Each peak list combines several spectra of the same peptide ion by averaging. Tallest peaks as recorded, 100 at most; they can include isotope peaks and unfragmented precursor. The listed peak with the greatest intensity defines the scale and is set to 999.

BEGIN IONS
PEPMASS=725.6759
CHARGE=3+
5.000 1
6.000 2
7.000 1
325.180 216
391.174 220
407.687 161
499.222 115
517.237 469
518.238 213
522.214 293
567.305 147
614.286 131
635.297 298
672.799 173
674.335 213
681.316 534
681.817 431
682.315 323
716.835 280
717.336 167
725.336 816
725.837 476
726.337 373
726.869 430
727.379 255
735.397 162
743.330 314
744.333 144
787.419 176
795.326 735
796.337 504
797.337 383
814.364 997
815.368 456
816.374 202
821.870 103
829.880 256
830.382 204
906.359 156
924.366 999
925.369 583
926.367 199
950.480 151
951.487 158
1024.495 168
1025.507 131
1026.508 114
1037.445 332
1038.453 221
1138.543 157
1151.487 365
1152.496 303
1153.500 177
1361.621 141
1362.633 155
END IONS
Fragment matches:
325.180  int. PLN
391.174  y3
499.222  b5-18
517.237  b5
518.238  b5 13C
522.214  y4
567.305  int. PLNIE
614.286  b6
635.297  y5
672.799  y11-17^2+
681.316  y11^2+
681.817  y11^2+ 13C
682.315  y11^2+ 13C2
716.835  y12^2+
717.336  y12^2+ 13C
743.330  b7
744.333  b7 13C
795.326  y6
796.337  y6 13C
797.337  y6 13C2
814.364  b8
815.368  b8 13C
816.374  b8 13C2
829.880  y14^2+
830.382  y14^2+ 13C
906.359  y7-18
924.366  y7
925.369  y7 13C
926.367  y7 13C2
1024.495  b10
1025.507  b10 13C
1026.508  b10 13C2
1037.445  y8
1038.453  y8 13C
1138.543  b11
1151.487  y9
1152.496  y9 13C
1153.500  y9 13C2
1361.621  y11
1362.633  y11 13C
Likeliest peptide: MLSANPEAPLNIEC(+57.02)LMDEK - very high, 99%
Modifications: carbamidomethylation on C14
Residues the ladder does not order: M1-N5, P9-L10, D17-K19

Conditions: Organism: Zea mays. Spectra were acquired by CID fragmentation.